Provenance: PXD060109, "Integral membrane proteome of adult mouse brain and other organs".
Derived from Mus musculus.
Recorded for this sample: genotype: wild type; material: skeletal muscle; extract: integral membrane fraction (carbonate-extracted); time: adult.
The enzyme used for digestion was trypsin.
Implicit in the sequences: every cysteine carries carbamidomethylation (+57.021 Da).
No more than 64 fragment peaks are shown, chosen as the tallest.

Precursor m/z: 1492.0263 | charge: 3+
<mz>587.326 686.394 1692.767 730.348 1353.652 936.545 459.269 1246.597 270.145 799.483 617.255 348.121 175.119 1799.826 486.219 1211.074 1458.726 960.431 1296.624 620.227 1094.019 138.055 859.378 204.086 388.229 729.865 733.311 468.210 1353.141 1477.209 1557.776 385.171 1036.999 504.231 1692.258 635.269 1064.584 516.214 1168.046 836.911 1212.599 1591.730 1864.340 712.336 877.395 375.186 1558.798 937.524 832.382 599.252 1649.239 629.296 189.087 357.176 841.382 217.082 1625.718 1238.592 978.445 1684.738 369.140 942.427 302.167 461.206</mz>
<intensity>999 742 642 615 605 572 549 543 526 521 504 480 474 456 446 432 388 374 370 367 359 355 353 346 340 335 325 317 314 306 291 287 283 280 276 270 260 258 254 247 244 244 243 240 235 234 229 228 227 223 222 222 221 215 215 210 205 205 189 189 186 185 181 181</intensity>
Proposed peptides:
1) TSVSEMLETLSDDDFVNVASFNSNAQDVSCFQHLVQANVR	0.99
Mods: only the fixed ones
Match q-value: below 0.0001
Precursor neutral mass: 4473.057 Da
Stretches of unproven order: T1-S2, V3-S4, L7-E8, S11-V16, N17-V18, S20-F21, S23-Q26, S29-F31, N38-V39
Peak identities:
y5: 587.326
y6: 686.394
y30²⁺ 13C: 1692.767
b7-H2O: 730.348
y24²⁺ 13C: 1353.652
y8: 936.545
y4: 459.269
y22²⁺: 1246.597
b3-H2O: 270.145
y7: 799.483
b6-H2O: 617.255
int(SEM): 348.121
y1: 175.119
b5-H2O: 486.219
y21²⁺: 1211.074
y12: 1458.726
b9-H2O: 960.431
y19²⁺: 1094.019
b8-H2O: 859.378
y3: 388.229
y12²⁺: 729.865
y24²⁺: 1353.141
y13: 1557.776
y18²⁺: 1036.999
b5: 504.231
y30²⁺: 1692.258
b6: 635.269
y9: 1064.584
y14²⁺: 836.911
b8: 877.395
b4: 375.186
b2: 189.087
b4-H2O: 357.176
int(SE): 217.082
b9: 978.445
int(SEML): 461.206